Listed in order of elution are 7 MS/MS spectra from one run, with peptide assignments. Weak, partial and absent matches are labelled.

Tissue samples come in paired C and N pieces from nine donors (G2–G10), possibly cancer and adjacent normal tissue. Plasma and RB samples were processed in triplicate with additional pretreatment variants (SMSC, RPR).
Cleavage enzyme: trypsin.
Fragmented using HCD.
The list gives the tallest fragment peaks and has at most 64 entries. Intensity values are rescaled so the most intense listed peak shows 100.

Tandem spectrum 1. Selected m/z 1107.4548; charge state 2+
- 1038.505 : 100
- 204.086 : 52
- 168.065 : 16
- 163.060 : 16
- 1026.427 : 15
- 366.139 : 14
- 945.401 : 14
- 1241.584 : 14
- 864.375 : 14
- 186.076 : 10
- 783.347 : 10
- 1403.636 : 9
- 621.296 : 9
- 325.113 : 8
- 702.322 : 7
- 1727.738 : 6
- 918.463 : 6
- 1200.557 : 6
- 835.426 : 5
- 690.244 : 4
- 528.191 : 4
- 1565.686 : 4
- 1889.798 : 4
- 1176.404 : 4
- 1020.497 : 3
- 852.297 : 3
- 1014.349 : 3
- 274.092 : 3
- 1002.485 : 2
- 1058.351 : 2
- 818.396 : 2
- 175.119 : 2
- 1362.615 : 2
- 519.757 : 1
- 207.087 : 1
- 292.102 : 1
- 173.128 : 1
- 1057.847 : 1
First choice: not identified

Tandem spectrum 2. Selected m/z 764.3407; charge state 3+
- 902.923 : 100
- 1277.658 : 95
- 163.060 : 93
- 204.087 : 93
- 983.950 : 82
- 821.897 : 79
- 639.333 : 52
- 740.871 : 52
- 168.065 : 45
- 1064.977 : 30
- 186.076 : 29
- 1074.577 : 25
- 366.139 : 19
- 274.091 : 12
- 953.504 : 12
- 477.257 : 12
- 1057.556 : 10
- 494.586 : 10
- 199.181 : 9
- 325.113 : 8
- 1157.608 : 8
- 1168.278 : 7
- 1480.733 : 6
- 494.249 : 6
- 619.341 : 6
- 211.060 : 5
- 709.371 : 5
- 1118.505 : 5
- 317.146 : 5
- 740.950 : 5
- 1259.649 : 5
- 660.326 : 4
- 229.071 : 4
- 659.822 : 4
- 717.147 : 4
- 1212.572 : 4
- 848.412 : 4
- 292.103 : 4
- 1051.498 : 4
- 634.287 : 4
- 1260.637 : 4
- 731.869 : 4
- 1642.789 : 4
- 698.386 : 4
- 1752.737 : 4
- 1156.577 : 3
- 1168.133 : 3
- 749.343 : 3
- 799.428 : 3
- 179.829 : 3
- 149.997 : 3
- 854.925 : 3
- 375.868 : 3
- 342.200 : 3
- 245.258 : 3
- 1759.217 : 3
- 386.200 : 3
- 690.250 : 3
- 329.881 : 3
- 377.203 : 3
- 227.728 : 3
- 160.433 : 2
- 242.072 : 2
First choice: LIDNNKTEK carrying about 1216 Da of N-glycan of unsettled composition (strong)
Annotation:
- 902.923 : 100 (Y4 2+)
- 1277.658 : 95 (Y1)
- 163.060 : 93 (none)
- 204.087 : 93 (oxonium HexNAc)
- 983.950 : 82 (Y5 2+)
- 821.897 : 79 (Y3 2+)
- 639.333 : 52 (Y1 2+)
- 740.871 : 52 (Y2 2+)
- 168.065 : 45 (oxonium HexNAc-2H2O)
- 1064.977 : 30 (none)
- 186.076 : 29 (oxonium HexNAc-H2O)
- 1074.577 : 25 (Y0)
- 366.139 : 19 (oxonium HexHexNAc)
- 274.091 : 12 (none)
- 953.504 : 12 (none)
- 477.257 : 12 (none)
- 1057.556 : 10 (none)
- 494.586 : 10 (Y2 3+ isotope)
- 199.181 : 9 (a2)
- 325.113 : 8 (none)
- 1157.608 : 8 (none)
- 1168.278 : 7 (none)
- 1480.733 : 6 (Y2)
- 494.249 : 6 (Y2 3+)
- 619.341 : 6 (y5)
- 211.060 : 5 (none)
- 709.371 : 5 (none)
- 1118.505 : 5 (none)
- 317.146 : 5 (none)
- 740.950 : 5 (none)
- 1259.649 : 5 (none)
- 660.326 : 4 (none)
- 229.071 : 4 (none)
- 659.822 : 4 (none)
- 717.147 : 4 (none)
- 1212.572 : 4 (none)
- 848.412 : 4 (y7)
- 292.103 : 4 (none)
- 1051.498 : 4 (none)
- 634.287 : 4 (none)
- 1260.637 : 4 (none)
- 731.869 : 4 (none)
- 1642.789 : 4 (Y3)
- 698.386 : 4 (b6)
- 1752.737 : 4 (none)
- 1156.577 : 3 (none)
- 1168.133 : 3 (none)
- 749.343 : 3 (none)
- 799.428 : 3 (b7)
- 179.829 : 3 (none)
- 149.997 : 3 (none)
- 854.925 : 3 (none)
- 375.868 : 3 (none)
- 342.200 : 3 (b3)
- 245.258 : 3 (none)
- 1759.217 : 3 (none)
- 386.200 : 3 (none)
- 690.250 : 3 (none)
- 329.881 : 3 (none)
- 377.203 : 3 (y3)
- 227.728 : 3 (none)
- 160.433 : 2 (none)
- 242.072 : 2 (none)

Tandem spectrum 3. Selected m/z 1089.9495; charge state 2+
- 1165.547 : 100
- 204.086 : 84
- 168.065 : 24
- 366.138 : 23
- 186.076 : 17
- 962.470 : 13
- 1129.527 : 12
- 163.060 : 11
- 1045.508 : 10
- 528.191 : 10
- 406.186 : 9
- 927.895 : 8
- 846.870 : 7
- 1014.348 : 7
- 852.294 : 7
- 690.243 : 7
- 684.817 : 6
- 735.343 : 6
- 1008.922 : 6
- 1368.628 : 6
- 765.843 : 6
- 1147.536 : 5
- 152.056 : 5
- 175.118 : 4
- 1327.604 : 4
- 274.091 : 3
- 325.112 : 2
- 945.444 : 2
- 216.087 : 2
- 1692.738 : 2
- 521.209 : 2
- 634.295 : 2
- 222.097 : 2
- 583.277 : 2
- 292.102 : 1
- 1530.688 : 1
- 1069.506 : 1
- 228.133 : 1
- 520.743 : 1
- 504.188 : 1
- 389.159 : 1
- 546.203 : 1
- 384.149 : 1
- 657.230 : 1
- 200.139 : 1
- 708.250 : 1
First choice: NITLDC(cam)AR with an N-glycan of about 1216 Da, composition not settled (strong)
Annotation:
- 1165.547 : 100 (Y1)
- 204.086 : 84 (oxonium HexNAc)
- 168.065 : 24 (oxonium HexNAc-2H2O)
- 366.138 : 23 (oxonium HexHexNAc)
- 186.076 : 17 (oxonium HexNAc-H2O)
- 962.470 : 13 (Y0)
- 1129.527 : 12 (none)
- 163.060 : 11 (none)
- 1045.508 : 10 (none)
- 528.191 : 10 (oxonium Hex2HexNAc)
- 406.186 : 9 (y3)
- 927.895 : 8 (Y5 2+)
- 846.870 : 7 (Y4 2+)
- 1014.348 : 7 (none)
- 852.294 : 7 (none)
- 690.243 : 7 (none)
- 684.817 : 6 (Y2 2+)
- 735.343 : 6 (y6)
- 1008.922 : 6 (none)
- 1368.628 : 6 (Y2)
- 765.843 : 6 (Y3 2+)
- 1147.536 : 5 (none)
- 152.056 : 5 (none)
- 175.118 : 4 (y1)
- 1327.604 : 4 (none)
- 274.091 : 3 (none)
- 325.112 : 2 (none)
- 945.444 : 2 (none)
- 216.087 : 2 (none)
- 1692.738 : 2 (Y4)
- 521.209 : 2 (y4)
- 634.295 : 2 (y5)
- 222.097 : 2 (none)
- 583.277 : 2 (Y1 2+)
- 292.102 : 1 (none)
- 1530.688 : 1 (Y3)
- 1069.506 : 1 (none)
- 228.133 : 1 (b2)
- 520.743 : 1 (none)
- 504.188 : 1 (y4-NH3)
- 389.159 : 1 (y3-NH3)
- 546.203 : 1 (none)
- 384.149 : 1 (none)
- 657.230 : 1 (none)
- 200.139 : 1 (a2)
- 708.250 : 1 (none)

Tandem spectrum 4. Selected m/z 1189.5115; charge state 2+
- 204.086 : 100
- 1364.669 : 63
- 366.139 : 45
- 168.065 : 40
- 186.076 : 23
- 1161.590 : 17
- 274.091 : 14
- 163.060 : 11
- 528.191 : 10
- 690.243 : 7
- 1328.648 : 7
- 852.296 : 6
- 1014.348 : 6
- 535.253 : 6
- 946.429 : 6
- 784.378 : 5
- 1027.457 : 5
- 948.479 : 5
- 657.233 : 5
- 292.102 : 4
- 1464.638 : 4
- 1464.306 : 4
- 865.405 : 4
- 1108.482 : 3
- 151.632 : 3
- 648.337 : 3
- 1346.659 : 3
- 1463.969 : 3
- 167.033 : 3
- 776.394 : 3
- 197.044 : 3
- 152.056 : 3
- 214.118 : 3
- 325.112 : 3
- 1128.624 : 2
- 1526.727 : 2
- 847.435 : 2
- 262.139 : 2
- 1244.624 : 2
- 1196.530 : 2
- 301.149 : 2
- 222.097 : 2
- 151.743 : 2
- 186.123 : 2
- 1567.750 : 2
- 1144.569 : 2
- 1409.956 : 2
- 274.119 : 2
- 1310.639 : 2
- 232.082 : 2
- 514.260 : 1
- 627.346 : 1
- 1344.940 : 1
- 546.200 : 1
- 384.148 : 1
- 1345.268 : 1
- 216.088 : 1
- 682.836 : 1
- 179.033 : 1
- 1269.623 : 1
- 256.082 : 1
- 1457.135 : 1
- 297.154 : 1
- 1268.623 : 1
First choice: NVTAQIC(cam)IDK plus an N-glycan near 1216 Da; its composition is open (strong)
Annotation:
- 204.086 : 100 (oxonium HexNAc)
- 1364.669 : 63 (Y1)
- 366.139 : 45 (oxonium HexHexNAc)
- 168.065 : 40 (oxonium HexNAc-2H2O)
- 186.076 : 23 (oxonium HexNAc-H2O)
- 1161.590 : 17 (Y0)
- 274.091 : 14 (none)
- 163.060 : 11 (none)
- 528.191 : 10 (oxonium Hex2HexNAc)
- 690.243 : 7 (none)
- 1328.648 : 7 (none)
- 852.296 : 6 (none)
- 1014.348 : 6 (none)
- 535.253 : 6 (y4)
- 946.429 : 6 (Y4 2+)
- 784.378 : 5 (Y2 2+)
- 1027.457 : 5 (Y5 2+)
- 948.479 : 5 (y8)
- 657.233 : 5 (none)
- 292.102 : 4 (none)
- 1464.638 : 4 (none)
- 1464.306 : 4 (none)
- 865.405 : 4 (Y3 2+)
- 1108.482 : 3 (none)
- 151.632 : 3 (none)
- 648.337 : 3 (y5)
- 1346.659 : 3 (none)
- 1463.969 : 3 (none)
- 167.033 : 3 (none)
- 776.394 : 3 (y6)
- 197.044 : 3 (none)
- 152.056 : 3 (none)
- 214.118 : 3 (b2)
- 325.112 : 3 (none)
- 1128.624 : 2 (none)
- 1526.727 : 2 (none)
- 847.435 : 2 (y7)
- 262.139 : 2 (y2)
- 1244.624 : 2 (none)
- 1196.530 : 2 (none)
- 301.149 : 2 (int. TAQ)
- 222.097 : 2 (none)
- 151.743 : 2 (none)
- 186.123 : 2 (a2)
- 1567.750 : 2 (Y2)
- 1144.569 : 2 (none)
- 1409.956 : 2 (none)
- 274.119 : 2 (int. IC(cam))
- 1310.639 : 2 (none)
- 232.082 : 2 (none)
- 514.260 : 1 (b5)
- 627.346 : 1 (b6)
- 1344.940 : 1 (none)
- 546.200 : 1 (none)
- 384.148 : 1 (none)
- 1345.268 : 1 (none)
- 216.088 : 1 (none)
- 682.836 : 1 (Y1 2+)
- 179.033 : 1 (none)
- 1269.623 : 1 (none)
- 256.082 : 1 (none)
- 1457.135 : 1 (none)
- 297.154 : 1 (b3-H2O)
- 1268.623 : 1 (none)

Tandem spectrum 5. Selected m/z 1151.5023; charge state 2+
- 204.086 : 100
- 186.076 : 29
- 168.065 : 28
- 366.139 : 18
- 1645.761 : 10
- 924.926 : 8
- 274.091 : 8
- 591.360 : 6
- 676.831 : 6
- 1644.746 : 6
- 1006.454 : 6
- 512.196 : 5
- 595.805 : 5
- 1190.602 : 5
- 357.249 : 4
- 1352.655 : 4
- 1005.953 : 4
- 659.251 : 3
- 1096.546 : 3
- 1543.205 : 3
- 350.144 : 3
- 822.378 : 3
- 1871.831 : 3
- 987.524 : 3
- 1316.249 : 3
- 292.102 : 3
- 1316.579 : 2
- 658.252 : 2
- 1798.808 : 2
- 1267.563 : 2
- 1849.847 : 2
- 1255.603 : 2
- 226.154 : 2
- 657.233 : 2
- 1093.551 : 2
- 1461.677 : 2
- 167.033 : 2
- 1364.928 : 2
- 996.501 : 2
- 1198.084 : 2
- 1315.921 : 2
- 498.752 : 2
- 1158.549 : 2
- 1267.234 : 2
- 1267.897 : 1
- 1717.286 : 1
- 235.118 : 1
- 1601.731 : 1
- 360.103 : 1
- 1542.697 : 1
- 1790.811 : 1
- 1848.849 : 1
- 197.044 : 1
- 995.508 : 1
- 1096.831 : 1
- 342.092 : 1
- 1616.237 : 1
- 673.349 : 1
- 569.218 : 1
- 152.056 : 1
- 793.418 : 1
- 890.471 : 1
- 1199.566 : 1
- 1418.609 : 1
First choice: not identified

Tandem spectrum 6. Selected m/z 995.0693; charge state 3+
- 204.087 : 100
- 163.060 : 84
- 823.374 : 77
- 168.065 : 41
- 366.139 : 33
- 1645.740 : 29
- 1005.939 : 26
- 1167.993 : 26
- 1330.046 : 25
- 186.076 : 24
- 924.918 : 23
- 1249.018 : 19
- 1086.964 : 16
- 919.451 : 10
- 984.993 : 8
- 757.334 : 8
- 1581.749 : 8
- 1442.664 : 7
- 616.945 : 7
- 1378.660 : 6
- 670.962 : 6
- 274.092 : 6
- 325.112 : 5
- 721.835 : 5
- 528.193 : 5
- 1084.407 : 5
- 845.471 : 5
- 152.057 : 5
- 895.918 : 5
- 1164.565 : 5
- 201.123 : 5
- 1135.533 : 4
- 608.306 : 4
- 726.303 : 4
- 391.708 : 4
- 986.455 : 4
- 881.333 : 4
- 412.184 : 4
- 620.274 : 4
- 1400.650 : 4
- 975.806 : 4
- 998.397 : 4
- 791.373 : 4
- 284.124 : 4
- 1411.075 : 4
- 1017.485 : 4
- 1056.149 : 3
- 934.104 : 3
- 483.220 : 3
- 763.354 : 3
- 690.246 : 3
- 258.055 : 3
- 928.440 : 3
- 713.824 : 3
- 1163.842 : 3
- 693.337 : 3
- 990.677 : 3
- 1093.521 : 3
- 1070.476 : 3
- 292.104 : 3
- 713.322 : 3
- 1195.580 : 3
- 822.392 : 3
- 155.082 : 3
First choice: DLNETIHYM(ox)YK plus an N-glycan near 1541 Da; its composition is open (strong)
Annotation:
- 204.087 : 100 (oxonium HexNAc)
- 163.060 : 84 (none)
- 823.374 : 77 (Y1 2+)
- 168.065 : 41 (oxonium HexNAc-2H2O)
- 366.139 : 33 (oxonium HexHexNAc)
- 1645.740 : 29 (Y1)
- 1005.939 : 26 (Y3 2+)
- 1167.993 : 26 (Y5 2+)
- 1330.046 : 25 (none)
- 186.076 : 24 (oxonium HexNAc-H2O)
- 924.918 : 23 (Y2 2+)
- 1249.018 : 19 (none)
- 1086.964 : 16 (Y4 2+)
- 919.451 : 10 (none)
- 984.993 : 8 (none)
- 757.334 : 8 (y5)
- 1581.749 : 8 (none)
- 1442.664 : 7 (Y0)
- 616.945 : 7 (Y2 3+)
- 1378.660 : 6 (none)
- 670.962 : 6 (Y3 3+)
- 274.092 : 6 (none)
- 325.112 : 5 (none)
- 721.835 : 5 (Y0 2+)
- 528.193 : 5 (oxonium Hex2HexNAc)
- 1084.407 : 5 (none)
- 845.471 : 5 (none)
- 152.057 : 5 (none)
- 895.918 : 5 (none)
- 1164.565 : 5 (none)
- 201.123 : 5 (a2)
- 1135.533 : 4 (none)
- 608.306 : 4 (none)
- 726.303 : 4 (none)
- 391.708 : 4 (none)
- 986.455 : 4 (b8)
- 881.333 : 4 (none)
- 412.184 : 4 (none)
- 620.274 : 4 (y4)
- 1400.650 : 4 (none)
- 975.806 : 4 (none)
- 998.397 : 4 (none)
- 791.373 : 4 (none)
- 284.124 : 4 (none)
- 1411.075 : 4 (none)
- 1017.485 : 4 (none)
- 1056.149 : 3 (none)
- 934.104 : 3 (none)
- 483.220 : 3 (none)
- 763.354 : 3 (none)
- 690.246 : 3 (none)
- 258.055 : 3 (none)
- 928.440 : 3 (none)
- 713.824 : 3 (none)
- 1163.842 : 3 (none)
- 693.337 : 3 (y5-CH4SO)
- 990.677 : 3 (none)
- 1093.521 : 3 (none)
- 1070.476 : 3 (none)
- 292.104 : 3 (none)
- 713.322 : 3 (none)
- 1195.580 : 3 (none)
- 822.392 : 3 (none)
- 155.082 : 3 (none)

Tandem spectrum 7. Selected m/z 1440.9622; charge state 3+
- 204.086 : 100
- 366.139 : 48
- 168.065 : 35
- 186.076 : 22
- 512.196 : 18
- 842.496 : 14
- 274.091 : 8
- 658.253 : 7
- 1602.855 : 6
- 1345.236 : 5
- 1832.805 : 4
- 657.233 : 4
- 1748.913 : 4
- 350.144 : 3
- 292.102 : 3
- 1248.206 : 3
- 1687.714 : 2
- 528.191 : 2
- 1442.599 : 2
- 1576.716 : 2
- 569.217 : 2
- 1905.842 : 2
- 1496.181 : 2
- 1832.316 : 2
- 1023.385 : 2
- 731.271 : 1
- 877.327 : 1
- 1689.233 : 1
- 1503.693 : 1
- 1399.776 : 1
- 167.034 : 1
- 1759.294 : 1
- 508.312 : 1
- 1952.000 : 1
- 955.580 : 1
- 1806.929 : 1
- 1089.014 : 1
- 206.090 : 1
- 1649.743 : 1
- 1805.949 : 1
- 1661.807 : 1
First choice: no peptide assigned